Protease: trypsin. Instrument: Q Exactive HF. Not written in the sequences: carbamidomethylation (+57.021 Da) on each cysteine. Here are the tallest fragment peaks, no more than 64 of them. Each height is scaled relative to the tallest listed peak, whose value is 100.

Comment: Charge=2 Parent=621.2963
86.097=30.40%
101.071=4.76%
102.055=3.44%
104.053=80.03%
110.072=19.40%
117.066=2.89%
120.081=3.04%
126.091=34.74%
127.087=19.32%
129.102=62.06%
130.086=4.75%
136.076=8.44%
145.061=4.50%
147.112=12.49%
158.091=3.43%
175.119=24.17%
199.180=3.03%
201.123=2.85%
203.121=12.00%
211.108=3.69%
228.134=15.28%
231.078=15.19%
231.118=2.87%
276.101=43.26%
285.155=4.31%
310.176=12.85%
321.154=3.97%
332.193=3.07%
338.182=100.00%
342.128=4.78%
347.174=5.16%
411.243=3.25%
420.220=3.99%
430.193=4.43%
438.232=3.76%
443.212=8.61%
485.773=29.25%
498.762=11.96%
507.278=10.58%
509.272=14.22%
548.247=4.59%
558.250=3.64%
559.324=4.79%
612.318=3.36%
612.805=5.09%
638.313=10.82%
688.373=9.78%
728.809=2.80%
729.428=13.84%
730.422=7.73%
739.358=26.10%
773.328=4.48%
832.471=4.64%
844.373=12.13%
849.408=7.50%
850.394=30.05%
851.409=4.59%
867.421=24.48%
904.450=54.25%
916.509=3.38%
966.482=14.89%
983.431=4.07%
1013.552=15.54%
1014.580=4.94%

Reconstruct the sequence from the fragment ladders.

The precursor m/z of 621.2963 at charge 2+ translates to a neutral mass of 1240.578 Da.

y series (read from the C-terminus; start 19.018, water plus a proton):
y1 147.112: +128.094 = K
y2 310.176: +163.064 = Y
y3 438.232: +128.056 = Q
y4 509.272: +71.040 = A
y5 638.313: +129.041 = E
y6 739.358: +101.045 = T
y7 867.421: +128.063 = Q
y8 966.482: +99.061 = V
From the last y ion to the intact peptide (MH+): 275.10 = tentatively M(+15.99) + Q, order unknown

Take a proton (1.007) as the start and read the b series from the N-terminus:
b2 145.061: +144.054 = tentatively G + S, order unknown
b3 276.101: +131.040 = M

Together the steps give (144.054 Da)MVQTEAQYK, with each open stretch written as its mass.

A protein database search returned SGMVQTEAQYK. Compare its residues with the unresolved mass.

The gap of 144.054 is SG, calculated 144.053.
Whole peptide: calculated 1240.576 Da, measured 1240.578.

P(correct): 99%
Labelled peaks:
104.053	imm. M
129.102	y1-H2O
276.101	b3
850.394	y7-NH3
739.358	y6
867.421	y7
966.482	y8
509.272	y4
310.176	y2
147.112	y1
638.313	y5
136.076	imm. Y
849.408	y7-H2O
101.071	imm. Q
130.086	y1-NH3
145.061	b2
430.193	int QTEA
420.220	y3-H2O
438.232	y3
102.055	imm. E
117.066	a2